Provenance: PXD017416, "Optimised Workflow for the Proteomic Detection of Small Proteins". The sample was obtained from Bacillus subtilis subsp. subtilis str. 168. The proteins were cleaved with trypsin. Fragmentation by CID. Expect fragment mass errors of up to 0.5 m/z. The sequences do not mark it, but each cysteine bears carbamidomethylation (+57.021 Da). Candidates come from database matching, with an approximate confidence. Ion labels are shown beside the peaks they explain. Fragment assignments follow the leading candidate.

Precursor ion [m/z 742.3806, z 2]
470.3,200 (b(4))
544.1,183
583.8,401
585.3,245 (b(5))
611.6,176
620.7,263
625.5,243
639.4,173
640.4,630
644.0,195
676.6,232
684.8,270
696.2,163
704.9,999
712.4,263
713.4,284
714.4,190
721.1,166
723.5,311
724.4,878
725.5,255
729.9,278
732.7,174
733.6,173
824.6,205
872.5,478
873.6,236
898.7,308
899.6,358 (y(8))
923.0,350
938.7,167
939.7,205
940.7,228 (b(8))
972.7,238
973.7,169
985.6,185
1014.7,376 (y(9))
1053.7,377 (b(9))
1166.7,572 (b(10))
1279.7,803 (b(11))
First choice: NLLEDPEQ[Deamidated]LLLEG [fairly high]
Chemical formula: C65H106N14O25; Error: +0.9 ppm; Share of listed intensity explained: 25%; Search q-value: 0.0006; Source protein: Dihydrolipoyllysine-residue succinyltransferase component of 2-oxoglutarate dehydrogenase complex (odhB, P16263); Organism: Bacillus subtilis; Precursor neutral mass: 1482.747 Da